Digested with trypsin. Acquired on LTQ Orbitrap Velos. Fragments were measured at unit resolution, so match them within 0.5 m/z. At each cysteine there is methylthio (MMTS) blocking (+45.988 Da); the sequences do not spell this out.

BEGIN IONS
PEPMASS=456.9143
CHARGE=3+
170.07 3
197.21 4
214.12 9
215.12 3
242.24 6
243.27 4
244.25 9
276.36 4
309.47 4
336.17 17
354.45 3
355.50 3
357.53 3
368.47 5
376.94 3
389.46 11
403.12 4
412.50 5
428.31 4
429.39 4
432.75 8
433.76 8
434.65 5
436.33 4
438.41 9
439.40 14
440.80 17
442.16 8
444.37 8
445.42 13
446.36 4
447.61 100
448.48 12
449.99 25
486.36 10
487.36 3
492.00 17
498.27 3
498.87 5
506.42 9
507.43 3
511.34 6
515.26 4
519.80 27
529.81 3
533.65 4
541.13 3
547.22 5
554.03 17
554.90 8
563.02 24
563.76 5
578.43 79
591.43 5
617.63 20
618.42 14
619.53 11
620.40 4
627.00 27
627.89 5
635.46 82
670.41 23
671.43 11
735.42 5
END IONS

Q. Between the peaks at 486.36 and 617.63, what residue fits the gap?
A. Taking the difference yields 131.27, in agreement with methionine (M), residue mass 131.04.

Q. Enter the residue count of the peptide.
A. Peptide length = 12 residues.

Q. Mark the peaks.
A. y2 244.25; y4 486.36; y5 617.63; y10^2 578.43; y11^2 635.46; b2 214.12; b8^2 442.16; b9^2 498.87; b5-H2O 506.42; y4 M+1 487.36; b5-H2O M+1 507.43

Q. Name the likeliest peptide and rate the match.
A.
1. VNGRPLDMIEPK [98%]

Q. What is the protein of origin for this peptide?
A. Small ribosomal subunit protein uS9 (BEMITA_LOCUS5469, A0A9P0A8W6), residues 116 to 127.

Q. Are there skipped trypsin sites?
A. None.

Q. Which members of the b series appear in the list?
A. b2, b8 and b9.

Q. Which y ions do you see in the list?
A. y2, y4, y5, y10 and y11.